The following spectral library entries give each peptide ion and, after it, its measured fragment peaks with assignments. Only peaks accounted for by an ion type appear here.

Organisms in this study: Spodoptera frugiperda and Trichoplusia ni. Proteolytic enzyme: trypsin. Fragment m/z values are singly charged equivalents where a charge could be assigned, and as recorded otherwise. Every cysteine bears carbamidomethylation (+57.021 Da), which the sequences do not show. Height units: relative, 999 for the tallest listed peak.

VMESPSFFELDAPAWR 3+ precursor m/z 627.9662
120.08	660	immonium F
175.12	156	y1
203.12	162	a2
229.12	54	int(LD)
231.12	110	b2
249.12	67	int(FE-28)
265.15	123	y4^2+
277.12	65	int(FE)
332.16	53	a3
432.24	61	y3
512.26	54	y4-17
529.29	902	y4
600.33	902	y5
613.27	55	b6-18
715.35	999	y6
760.33	81	b7-18
828.44	600	y7
957.48	325	y8
1104.55	92	y9
Certainty: 0.99

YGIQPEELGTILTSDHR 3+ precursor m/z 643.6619
136.08	280	immonium Y
175.12	62	y1
221.09	210	b2
227.10	197	int(PE)
242.15	138	int(IQ)
312.18	820	y2
334.18	165	b3
356.14	343	int(PEE)
462.24	150	b4
469.23	75	int(PEEL)
514.24	144	y4
615.28	766	y5
728.37	999	y6
841.46	232	y7
942.51	150	y8
999.52	737	y9
1070.51	77	b10-18
1088.53	108	b10
1112.61	150	y10
1370.69	61	y12
1449.74	219	y13-18
1467.74	914	y13
1577.79	589	y14-18
Certainty: 0.99

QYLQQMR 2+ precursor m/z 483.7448
136.08	155	immonium Y
175.12	295	y1
242.15	59	int(LQ)
264.13	208	a2
274.12	160	b2-18
292.13	62	b2
306.16	146	y2
388.19	63	b3-17
417.19	72	y3-17
434.22	378	y3
545.25	284	y4-17
562.28	763	y4
658.33	101	y5-17
675.36	999	y5
838.42	211	y6
Certainty: 0.99